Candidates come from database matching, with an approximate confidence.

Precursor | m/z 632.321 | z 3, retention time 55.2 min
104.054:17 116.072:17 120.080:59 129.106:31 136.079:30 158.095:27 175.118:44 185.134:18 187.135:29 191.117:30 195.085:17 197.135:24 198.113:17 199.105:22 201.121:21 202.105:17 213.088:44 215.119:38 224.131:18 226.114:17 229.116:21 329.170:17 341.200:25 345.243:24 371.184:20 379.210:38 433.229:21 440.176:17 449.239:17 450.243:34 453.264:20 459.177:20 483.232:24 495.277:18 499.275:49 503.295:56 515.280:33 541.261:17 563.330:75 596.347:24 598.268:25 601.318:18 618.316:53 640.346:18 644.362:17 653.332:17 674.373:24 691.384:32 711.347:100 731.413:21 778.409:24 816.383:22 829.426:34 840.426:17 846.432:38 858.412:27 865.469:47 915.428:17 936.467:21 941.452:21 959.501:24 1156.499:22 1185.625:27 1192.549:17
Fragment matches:
y1 +R	175.118
y3 +FG	379.210
y4 +A	450.243
y5 +I	563.330
y6 +Q	691.384
y7 +S	778.409
y8 +S	865.469
y8²⁺	433.229
b2 +LD	229.116
b6	711.347
b7 +F	858.412
y1-NH3	158.095
y6-NH3	674.373
b8-H2O	941.452
a2	201.121
internal DRNP	483.232
immonium F	120.080
Peptide: LDRNPDFTASSQIAFGR
Probability correct: 99%
Other contenders: none
Modified residues: none; Formula: C82H127N25O27; Intensity explained: 36%; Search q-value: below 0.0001; Source protein: Meso-diaminopimelate D-dehydrogenase (ddh, P04964); Taxon: Corynebacterium glutamicum; Order not fixed by the main ion series: L1-D2, R3-D6, T8-A9, F15-G16

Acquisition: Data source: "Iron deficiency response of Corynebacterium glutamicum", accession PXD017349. The specimen is from Corynebacterium glutamicum ATCC 13032. Cells disrupted by bead beating; soluble proteins digested in solution with trypsin; ultrafiltered through a 10 kDa filter; nanoLC-MS/MS shotgun (DDA) and SWATH-MS on a TripleTOF 6600. The sample: strain: ATCC 13032; genotype: wild type; material: cells; medium: glucose minimal medium; time: late exponential phase; treatment: regular iron; dose: 36 µM iron. Protease for the digest: trypsin. Source instrument: TripleTOF 6600.